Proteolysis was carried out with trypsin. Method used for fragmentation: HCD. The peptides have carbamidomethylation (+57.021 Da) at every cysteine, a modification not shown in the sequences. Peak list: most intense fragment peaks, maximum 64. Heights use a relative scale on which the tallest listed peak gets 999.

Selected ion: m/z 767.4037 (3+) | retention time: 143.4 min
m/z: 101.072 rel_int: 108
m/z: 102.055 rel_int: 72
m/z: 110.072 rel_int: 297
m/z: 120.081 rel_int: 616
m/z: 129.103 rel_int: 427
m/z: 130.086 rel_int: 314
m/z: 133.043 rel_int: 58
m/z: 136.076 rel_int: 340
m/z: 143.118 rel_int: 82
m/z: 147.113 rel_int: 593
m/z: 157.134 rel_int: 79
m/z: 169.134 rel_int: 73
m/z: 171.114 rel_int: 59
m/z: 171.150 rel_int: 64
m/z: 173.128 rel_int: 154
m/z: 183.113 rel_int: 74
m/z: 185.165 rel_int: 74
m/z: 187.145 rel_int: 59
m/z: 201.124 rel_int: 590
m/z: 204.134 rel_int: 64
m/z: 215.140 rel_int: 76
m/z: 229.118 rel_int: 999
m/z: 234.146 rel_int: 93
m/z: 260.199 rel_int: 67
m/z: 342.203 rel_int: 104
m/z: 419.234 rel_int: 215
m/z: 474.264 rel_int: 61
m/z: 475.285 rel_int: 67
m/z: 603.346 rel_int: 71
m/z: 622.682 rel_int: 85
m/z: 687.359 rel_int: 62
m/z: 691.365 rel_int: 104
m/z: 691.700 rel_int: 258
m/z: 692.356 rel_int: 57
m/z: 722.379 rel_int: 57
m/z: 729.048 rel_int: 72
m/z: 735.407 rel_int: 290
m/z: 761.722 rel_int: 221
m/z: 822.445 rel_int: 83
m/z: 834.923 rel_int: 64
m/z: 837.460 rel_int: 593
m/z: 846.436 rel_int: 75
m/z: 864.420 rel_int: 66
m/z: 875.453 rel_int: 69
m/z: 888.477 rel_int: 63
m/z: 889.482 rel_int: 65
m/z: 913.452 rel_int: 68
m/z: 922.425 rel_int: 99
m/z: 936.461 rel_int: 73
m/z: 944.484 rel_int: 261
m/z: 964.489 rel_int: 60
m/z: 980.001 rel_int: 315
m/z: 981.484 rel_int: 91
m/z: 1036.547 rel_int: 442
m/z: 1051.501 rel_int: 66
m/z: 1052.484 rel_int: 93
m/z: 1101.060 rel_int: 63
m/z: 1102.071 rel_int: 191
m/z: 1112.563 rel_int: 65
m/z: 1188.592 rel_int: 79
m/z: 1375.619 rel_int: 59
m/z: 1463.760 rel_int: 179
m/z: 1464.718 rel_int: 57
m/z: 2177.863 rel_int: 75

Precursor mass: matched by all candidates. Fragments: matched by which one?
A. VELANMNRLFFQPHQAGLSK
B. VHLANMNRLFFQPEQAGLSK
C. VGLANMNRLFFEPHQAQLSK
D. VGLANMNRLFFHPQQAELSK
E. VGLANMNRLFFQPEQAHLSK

Candidate A.

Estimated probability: 99%
Fragment annotation: immonium Q at 101.072, immonium E at 102.055, immonium H at 110.072, immonium F at 120.081, y1-H2O at 129.103, y1-NH3 at 130.086, internal GL-CO at 143.118, y1 at 147.113, internal GL at 171.114, a2 at 201.124, b2 at 229.118, y2 at 234.146, b3 at 342.203, y8++ at 419.234, y9-H2O++ at 474.264, y5 at 475.285, y6 at 603.346, y18+++ at 691.365, prec-NH3+++ at 761.722, y8 at 837.460, b15++ at 913.452, y16++ at 944.484, y17++ at 980.001, y18++ at 1036.547, y19++ at 1101.060, b12 at 1463.760